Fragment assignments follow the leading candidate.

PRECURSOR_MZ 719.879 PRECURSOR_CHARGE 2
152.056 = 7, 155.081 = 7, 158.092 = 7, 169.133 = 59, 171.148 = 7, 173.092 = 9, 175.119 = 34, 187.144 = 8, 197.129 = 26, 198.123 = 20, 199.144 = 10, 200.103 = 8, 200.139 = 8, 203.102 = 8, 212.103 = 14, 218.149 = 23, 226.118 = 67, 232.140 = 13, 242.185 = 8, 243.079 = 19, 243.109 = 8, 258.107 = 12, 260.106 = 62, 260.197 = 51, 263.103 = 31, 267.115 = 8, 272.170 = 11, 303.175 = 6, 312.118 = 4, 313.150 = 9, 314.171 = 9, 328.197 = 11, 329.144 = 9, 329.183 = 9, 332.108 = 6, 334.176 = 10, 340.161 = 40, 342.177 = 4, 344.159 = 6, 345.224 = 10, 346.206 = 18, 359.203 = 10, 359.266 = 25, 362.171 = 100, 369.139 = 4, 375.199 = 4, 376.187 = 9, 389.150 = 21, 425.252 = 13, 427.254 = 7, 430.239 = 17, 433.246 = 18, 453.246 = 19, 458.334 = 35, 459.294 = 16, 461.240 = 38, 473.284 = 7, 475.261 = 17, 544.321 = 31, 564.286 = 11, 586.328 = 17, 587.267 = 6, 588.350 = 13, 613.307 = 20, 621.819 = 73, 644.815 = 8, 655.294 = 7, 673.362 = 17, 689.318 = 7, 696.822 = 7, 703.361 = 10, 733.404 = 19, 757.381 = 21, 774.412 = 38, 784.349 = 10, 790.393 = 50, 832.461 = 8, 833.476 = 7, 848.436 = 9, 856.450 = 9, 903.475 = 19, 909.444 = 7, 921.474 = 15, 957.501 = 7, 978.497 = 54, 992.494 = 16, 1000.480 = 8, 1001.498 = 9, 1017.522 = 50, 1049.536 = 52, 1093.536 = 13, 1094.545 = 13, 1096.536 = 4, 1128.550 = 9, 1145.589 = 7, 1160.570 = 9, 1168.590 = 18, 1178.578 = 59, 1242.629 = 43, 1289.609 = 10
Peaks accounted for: y2 +AK = 218.15 | y3 +Q = 346.21 | y4 +I = 459.29 | y6 +DE = 703.36 | y7 +S = 790.39 | y8 +I = 903.48 | y9 +N = 1017.52 | y10 +Q = 1145.59 | y11 +P = 1242.63 | y11++ = 621.82 | b2 +PV = 197.13 | b10 = 1093.54 | y2-H2O = 200.14 | y3-H2O = 328.20 | y3-NH3 = 329.18 | y9-NH3 = 1000.48 | y10-NH3 = 1128.55 | y10-H2O++ = 564.29 | y11-NH3++ = 613.31 | a2 = 169.13 | internal SDE = 332.11 | internal PQN = 340.16 | internal PQNI = 453.25 | b10 isotope = 1094.55
Peptide candidates:
* PVPQNISDEIQAK [0.99]
Formula: C62H103N17O22
Calculated mass: 1437.7464 Da
Intensity explained: 30%
Bond coverage: 9 of 12
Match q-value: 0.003
Protein: Elongation factor G (fusA, Q5LMR4)
Species: Ruegeria pomeroyi
Measured neutral mass: 1437.743 Da

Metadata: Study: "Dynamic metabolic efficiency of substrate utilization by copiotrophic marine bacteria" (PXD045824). The study's record names Alteromonas macleodii and Ruegeria pomeroyi DSS-3. The sample: strain: DSS-3; material: cells; medium: glucose + acetate. The digesting enzyme was trypsin. Spectra were acquired on Orbitrap Fusion.